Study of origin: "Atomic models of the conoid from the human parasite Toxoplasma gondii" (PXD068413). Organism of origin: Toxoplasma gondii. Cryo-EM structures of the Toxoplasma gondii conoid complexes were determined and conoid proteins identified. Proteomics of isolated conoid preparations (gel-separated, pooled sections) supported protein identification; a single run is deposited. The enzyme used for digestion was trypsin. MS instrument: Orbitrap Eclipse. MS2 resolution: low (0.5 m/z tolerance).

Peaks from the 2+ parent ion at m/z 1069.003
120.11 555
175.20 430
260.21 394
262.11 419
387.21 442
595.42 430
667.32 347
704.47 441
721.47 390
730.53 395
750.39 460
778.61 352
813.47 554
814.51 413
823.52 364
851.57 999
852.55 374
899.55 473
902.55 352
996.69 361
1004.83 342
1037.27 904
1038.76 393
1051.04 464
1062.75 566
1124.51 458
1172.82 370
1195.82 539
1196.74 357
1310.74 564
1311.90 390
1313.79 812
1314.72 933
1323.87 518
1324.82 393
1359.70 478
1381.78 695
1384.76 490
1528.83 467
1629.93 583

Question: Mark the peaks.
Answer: y7 750.39; y8 851.57; y11 1124.51; y12 1195.82; y13 1310.74; y14 1381.78; y15 1528.83; y16 1629.93; b3 262.11; imm F 120.11; y8 isotope 852.55; y12 isotope 1196.74; y13 isotope 1311.90

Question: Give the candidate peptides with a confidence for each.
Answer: GFGFVTFADASSVTSC(cam)VGAEK, probability 0.99

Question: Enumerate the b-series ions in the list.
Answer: b3.

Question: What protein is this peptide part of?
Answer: RNA recognition motif-containing protein (TGME49_310050, S8EV21), residues 137 to 157.

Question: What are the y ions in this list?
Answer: y7, y8, y11, y12, y13, y14, y15 and y16.

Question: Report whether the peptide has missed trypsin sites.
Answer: None present.